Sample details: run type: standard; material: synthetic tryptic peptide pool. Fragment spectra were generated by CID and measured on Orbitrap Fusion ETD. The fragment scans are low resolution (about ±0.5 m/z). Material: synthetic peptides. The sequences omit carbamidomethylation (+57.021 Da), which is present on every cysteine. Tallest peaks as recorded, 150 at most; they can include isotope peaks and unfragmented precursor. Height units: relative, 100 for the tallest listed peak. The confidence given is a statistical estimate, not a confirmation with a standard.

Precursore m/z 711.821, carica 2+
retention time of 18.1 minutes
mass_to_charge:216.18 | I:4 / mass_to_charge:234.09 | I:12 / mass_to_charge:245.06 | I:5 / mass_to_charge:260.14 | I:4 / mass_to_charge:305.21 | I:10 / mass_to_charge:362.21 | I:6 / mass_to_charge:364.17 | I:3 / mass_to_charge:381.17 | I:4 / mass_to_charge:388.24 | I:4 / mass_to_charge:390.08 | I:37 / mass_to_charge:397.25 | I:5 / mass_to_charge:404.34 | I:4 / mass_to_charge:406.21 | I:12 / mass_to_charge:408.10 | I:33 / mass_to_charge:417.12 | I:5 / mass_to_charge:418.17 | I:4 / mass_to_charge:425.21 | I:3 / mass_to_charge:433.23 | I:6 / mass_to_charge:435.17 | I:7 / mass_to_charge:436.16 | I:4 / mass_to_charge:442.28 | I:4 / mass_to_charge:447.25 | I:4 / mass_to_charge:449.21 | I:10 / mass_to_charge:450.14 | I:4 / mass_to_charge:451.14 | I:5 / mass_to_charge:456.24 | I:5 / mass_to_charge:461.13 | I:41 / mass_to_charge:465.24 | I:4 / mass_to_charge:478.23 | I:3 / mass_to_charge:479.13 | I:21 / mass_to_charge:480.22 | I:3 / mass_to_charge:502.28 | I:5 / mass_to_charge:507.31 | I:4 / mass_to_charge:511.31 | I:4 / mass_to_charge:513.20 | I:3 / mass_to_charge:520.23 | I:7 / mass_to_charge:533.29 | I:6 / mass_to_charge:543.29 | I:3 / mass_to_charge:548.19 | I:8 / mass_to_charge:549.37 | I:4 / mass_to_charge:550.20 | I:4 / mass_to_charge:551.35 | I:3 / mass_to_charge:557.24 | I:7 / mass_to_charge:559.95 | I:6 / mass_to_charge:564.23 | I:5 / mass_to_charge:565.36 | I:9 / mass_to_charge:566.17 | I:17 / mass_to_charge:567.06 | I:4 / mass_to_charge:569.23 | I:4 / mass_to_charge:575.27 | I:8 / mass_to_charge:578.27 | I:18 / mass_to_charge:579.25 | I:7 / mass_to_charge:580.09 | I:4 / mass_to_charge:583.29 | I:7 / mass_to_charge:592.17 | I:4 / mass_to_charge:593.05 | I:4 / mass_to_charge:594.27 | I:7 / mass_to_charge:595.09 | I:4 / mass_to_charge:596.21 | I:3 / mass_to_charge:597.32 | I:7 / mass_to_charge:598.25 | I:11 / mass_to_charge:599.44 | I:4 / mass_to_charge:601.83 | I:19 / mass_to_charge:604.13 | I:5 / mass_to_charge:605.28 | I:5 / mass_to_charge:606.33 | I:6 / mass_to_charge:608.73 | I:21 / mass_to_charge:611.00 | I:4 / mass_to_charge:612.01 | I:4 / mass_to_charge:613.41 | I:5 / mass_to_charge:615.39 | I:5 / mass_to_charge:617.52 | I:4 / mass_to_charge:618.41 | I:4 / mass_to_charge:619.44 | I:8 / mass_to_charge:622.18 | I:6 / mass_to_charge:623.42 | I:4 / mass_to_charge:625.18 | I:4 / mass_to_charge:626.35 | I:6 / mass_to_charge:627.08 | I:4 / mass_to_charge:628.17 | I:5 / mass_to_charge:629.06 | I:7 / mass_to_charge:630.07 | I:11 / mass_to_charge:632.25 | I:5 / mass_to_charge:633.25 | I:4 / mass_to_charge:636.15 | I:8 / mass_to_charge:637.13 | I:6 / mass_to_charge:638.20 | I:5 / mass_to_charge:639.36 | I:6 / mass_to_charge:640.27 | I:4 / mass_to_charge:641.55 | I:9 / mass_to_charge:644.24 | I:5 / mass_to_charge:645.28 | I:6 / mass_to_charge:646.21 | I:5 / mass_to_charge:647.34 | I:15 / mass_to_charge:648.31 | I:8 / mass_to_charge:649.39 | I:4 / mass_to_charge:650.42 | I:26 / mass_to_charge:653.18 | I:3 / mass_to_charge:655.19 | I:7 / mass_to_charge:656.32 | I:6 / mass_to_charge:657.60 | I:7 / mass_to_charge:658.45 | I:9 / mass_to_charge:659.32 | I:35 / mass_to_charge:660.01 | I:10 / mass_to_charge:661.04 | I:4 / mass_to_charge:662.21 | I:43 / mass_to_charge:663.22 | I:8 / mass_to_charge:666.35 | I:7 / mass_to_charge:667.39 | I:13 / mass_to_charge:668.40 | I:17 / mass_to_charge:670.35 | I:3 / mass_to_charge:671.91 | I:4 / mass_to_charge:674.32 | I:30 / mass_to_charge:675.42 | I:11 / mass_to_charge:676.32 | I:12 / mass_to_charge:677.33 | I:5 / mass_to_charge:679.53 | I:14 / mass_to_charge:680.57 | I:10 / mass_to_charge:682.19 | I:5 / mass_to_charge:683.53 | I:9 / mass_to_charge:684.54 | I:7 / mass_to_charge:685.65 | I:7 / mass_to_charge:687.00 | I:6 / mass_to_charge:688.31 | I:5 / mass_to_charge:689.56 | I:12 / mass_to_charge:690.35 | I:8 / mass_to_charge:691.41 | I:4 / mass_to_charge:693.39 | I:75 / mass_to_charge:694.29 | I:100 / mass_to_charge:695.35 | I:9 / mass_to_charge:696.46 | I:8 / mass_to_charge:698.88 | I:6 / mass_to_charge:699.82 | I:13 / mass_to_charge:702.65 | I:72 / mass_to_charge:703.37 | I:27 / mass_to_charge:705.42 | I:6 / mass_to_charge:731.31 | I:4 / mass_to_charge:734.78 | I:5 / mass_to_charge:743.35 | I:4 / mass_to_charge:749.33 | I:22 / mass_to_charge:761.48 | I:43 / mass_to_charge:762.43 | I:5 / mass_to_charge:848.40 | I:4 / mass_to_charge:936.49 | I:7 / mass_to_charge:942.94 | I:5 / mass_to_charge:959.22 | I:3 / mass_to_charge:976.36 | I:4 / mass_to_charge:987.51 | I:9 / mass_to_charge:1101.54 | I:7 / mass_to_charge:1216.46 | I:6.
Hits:
- YGPEKVSPENDTS (confidence 99%)
Mods: none
Chemical formula: C60H91N15O25
Calculated mass: 1421.6311 Da
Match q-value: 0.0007
Order not fixed by the main ion series: Y1-G2, P3-E4
Identified fragments: 702.65 (prec-H2O^2), 662.21 (y6), 761.48 (b7), 659.32 (b12^2), 674.32 (b6), 749.33 (y7), 601.83 (y11^2), 675.42 (b6 M+1), 565.36 (y5), 987.51 (b9), 548.19 (y5-NH3), 575.27 (b5), 663.22 (y6 M+1), 1101.54 (b10), 557.24 (b5-H2O), 1216.46 (b11), 644.24 (y6-H2O), 762.43 (b7 M+1), 848.40 (y8), 743.35 (b7-H2O), 731.31 (y7-H2O), 549.37 (y5-NH3 M+1), 447.25 (b4), 976.36 (y9)